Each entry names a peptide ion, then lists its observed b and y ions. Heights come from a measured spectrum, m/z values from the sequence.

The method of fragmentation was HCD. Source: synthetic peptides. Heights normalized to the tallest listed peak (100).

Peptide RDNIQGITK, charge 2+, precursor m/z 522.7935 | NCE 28
147.113 40% [y_1]
248.160 87% [y_2]
272.135 6% [b_2]
314.164 9% [b_5²⁺]
342.675 16% [b_6²⁺]
361.245 5% [y_3]
386.178 4% [b_3]
418.266 17% [y_4]
449.741 30% [b_8²⁺]
499.262 13% [b_4]
546.325 6% [y_5]
627.321 35% [b_5]
684.342 60% [b_6]
773.452 7% [y_7]
797.426 100% [b_7]
888.479 2% [y_8]
898.474 48% [b_8]

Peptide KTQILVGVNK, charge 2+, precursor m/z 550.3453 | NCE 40
147.113 41% [y_1]
230.150 13% [b_2]
261.156 100% [y_2]
358.208 11% [b_3]
360.224 14% [y_3]
417.246 81% [y_4]
471.293 23% [b_4]
516.314 43% [y_5]
584.377 25% [b_5]
629.398 41% [y_6]
683.445 10% [b_6]
740.466 17% [b_7]
742.482 20% [y_7]
870.541 9% [y_8]
953.578 3% [b_9]
971.588 17% [y_9]

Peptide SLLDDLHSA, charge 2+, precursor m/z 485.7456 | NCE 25
177.087 1% [y_2]
201.123 59% [b_2]
314.146 9% [y_3]
314.207 6% [b_3]
385.688 15% [y_7²⁺]
397.706 1% [b_7²⁺]
427.230 6% [y_4]
429.234 1% [b_4]
441.222 1% [b_8²⁺]
442.230 4% [y_8²⁺]
542.257 10% [y_5]
544.261 1% [b_5]
657.284 45% [y_6]
770.368 100% [y_7]
794.404 1% [b_7]
883.452 1% [y_8]

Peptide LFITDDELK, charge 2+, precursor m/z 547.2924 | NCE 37
147.113 55% [y_1]
260.197 45% [y_2]
261.160 79% [b_2]
389.239 23% [y_3]
504.266 51% [y_4]
619.293 58% [y_5]
720.341 100% [y_6]
833.425 55% [y_7]
980.494 26% [y_8]

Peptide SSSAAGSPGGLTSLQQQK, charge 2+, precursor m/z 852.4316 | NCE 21
147.113 4% [y_1]
175.071 1% [b_2]
262.103 1% [b_3]
275.171 6% [y_2]
333.140 4% [b_4]
403.230 9% [y_3]
404.178 14% [b_5]
461.199 7% [b_6]
531.289 8% [y_4]
548.231 39% [b_7]
578.820 12% [y_11²⁺]
622.336 7% [y_12²⁺]
644.373 4% [y_5]
645.284 1% [b_8]
650.846 6% [y_13²⁺]
686.365 12% [y_14²⁺]
702.305 2% [b_9]
721.884 7% [y_15²⁺]
731.405 8% [y_6]
759.327 2% [b_10]
765.400 10% [y_16²⁺]
832.452 13% [y_7]
872.411 6% [b_11]
945.536 3% [y_8]
973.458 4% [b_12]
1002.558 4% [y_9]
1059.579 4% [y_10]
1156.632 100% [y_11]
1173.575 3% [b_14]
1243.664 13% [y_12]
1300.686 24% [y_13]
1371.723 5% [y_14]
1429.692 2% [b_16]
1557.750 2% [b_17]

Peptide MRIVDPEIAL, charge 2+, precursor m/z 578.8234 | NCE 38
132.102 15% [y_1]
203.139 18% [y_2]
288.149 3% [b_2]
308.168 2% [b_5²⁺]
316.223 1% [y_3]
356.694 2% [b_6²⁺]
401.233 1% [b_3]
421.215 1% [b_7²⁺]
477.758 1% [b_8²⁺]
500.301 4% [b_4]
615.328 78% [b_5]
712.381 7% [b_6]
841.424 100% [b_7]
954.508 9% [b_8]
1025.545 4% [b_9]

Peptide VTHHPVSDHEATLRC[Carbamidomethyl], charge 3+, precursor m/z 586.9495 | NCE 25
179.048 10% [y_1]
201.123 5% [b_2]
338.182 23% [b_3]
443.714 21% [y_7²⁺]
448.234 4% [y_3]
475.241 26% [b_4]
501.227 4% [y_8²⁺]
505.744 21% [b_9²⁺]
544.743 10% [y_9²⁺]
549.281 13% [y_4]
570.265 33% [b_10²⁺]
605.784 11% [b_11²⁺]
620.318 37% [y_5]
642.804 100% [y_11²⁺]
711.333 61% [y_12²⁺]
749.361 22% [y_6]
779.863 15% [y_13²⁺]
873.421 10% [b_8]

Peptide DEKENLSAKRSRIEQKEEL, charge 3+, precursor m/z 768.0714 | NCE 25
132.102 10% [y_1]
245.077 16% [b_2]
261.145 10% [y_2]
373.172 7% [b_3]
390.187 6% [y_3]
502.214 12% [b_4]
518.282 6% [y_4]
646.341 8% [y_5]
708.402 6% [y_11²⁺]
787.436 22% [y_13²⁺]
828.937 28% [b_14²⁺]
843.979 27% [y_14²⁺]
892.966 13% [b_15²⁺]
901.000 64% [y_15²⁺]
957.014 42% [b_16²⁺]
965.521 100% [y_16²⁺]
1021.535 40% [b_17²⁺]
1029.569 51% [y_17²⁺]
1086.056 8% [b_18²⁺]

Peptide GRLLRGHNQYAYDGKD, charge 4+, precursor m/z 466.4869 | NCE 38
134.045 34% [y_1]
262.140 28% [y_2]
264.165 6% [b_7³⁺]
302.179 36% [b_8³⁺]
319.161 34% [y_3]
327.214 5% [b_3]
344.865 38% [b_9³⁺]
395.743 74% [b_7²⁺]
399.220 4% [b_10³⁺]
434.188 25% [y_4]
452.765 89% [b_8²⁺]
516.794 100% [b_9²⁺]
597.251 23% [y_5]
598.326 20% [b_10²⁺]
633.844 19% [b_11²⁺]
668.289 14% [y_6]

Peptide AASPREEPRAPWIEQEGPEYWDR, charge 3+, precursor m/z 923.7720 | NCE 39
143.081 15% [b_2]
175.119 100% [y_1]
230.114 11% [b_3]
290.146 5% [y_2]
327.166 34% [b_4]
476.225 6% [y_3]
483.267 3% [b_5]
497.757 10% [b_9²⁺]
612.310 4% [b_6]
639.289 12% [y_4]
731.383 2% [b_13²⁺]
741.353 16% [b_7]
768.331 2% [y_5]
795.905 9% [b_14²⁺]
859.934 3% [b_15²⁺]
865.384 5% [y_6]
922.405 19% [y_7]
952.966 8% [b_17²⁺]
1014.982 8% [y_16²⁺]
1051.448 7% [y_8]
1066.014 6% [b_19²⁺]
1179.506 8% [y_9]
1308.549 6% [y_10]
1421.633 5% [y_11]
1704.765 4% [y_13]

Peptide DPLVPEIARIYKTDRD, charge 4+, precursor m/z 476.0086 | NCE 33
134.045 3% [y_1]
213.087 9% [b_2]
253.614 1% [y_4²⁺]
290.146 4% [y_2]
326.171 13% [b_3]
405.173 3% [y_3]
417.567 2% [y_10³⁺]
425.239 3% [b_4]
492.932 100% [y_12³⁺]
506.221 9% [y_4]
525.954 5% [y_13³⁺]
533.786 1% [y_8²⁺]
569.304 12% [y_9²⁺]
625.846 30% [y_10²⁺]
634.315 3% [y_5]
690.367 34% [y_11²⁺]
738.894 50% [y_12²⁺]
788.428 1% [y_13²⁺]
797.379 1% [y_6]